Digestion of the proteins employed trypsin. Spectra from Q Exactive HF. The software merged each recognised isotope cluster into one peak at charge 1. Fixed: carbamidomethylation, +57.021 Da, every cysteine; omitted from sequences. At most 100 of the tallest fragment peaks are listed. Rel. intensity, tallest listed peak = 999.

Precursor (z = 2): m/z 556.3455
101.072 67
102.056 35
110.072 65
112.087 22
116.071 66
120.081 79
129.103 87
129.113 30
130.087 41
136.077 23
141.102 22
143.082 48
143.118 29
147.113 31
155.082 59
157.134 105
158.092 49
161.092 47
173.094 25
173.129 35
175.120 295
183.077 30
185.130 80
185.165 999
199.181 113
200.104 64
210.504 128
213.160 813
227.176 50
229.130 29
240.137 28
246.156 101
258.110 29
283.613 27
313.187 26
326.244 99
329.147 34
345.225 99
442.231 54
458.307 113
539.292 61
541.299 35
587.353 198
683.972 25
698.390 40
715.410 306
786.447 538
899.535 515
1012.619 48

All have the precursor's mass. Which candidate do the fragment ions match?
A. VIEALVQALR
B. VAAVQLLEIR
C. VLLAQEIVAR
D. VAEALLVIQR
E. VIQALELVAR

Chosen: C (VLLAQEIVAR). Matched ions (b and y): 4 for A, 2 for B, 11 for C, 2 for D and 8 for E.

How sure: 0.99
Assignments:
175.120 y1
246.156 y2
345.225 y3
458.307 y4
587.353 y5
715.410 y6
786.447 y7
899.535 y8
1012.619 y9
213.160 b2
326.244 b3
158.092 y1-NH3
229.130 y2-NH3
698.390 y6-NH3
185.165 a2
157.134 int. LA-CO
185.130 int. LA
199.181 int. LL-CO
200.104 int. AQ
227.176 int. LL
258.110 int. QE
313.187 int. LAQ
329.147 int. AQE
442.231 int. LAQE
101.072 imm(Q)
102.056 imm(E)
112.087 imm(R-NH3)
129.113 imm(R)